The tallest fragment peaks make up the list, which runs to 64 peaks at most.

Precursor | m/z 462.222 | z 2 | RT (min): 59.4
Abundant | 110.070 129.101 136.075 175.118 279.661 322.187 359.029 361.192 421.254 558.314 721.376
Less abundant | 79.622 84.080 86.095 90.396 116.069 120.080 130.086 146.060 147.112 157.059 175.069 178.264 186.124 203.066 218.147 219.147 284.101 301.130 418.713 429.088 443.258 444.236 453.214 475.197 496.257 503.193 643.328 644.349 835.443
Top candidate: SDYHVFR
How sure: firm
Modified residues: none | Chemical formula: C42H58N12O12 | Calculated mass: 922.4297 Da | Bonds covered: 5 of 6 | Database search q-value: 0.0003 | Order not shown by the fragments: S1-D2
Labelled peaks: y1 at 175.118, y2 at 322.187, y3 at 421.254, y4 at 558.314, y4++ at 279.661, y5 at 721.376, y5++ at 361.192, b2 at 203.066, b4 at 503.193, a2 at 175.069, p-H2O++ at 453.214, int. YH at 301.130, imm(H) at 110.070, imm(F) at 120.080, imm(Y) at 136.075

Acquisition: The sample: organism: Saccharomyces cerevisiae. Protease for the digest: trypsin. Fragmentation technique: HCD.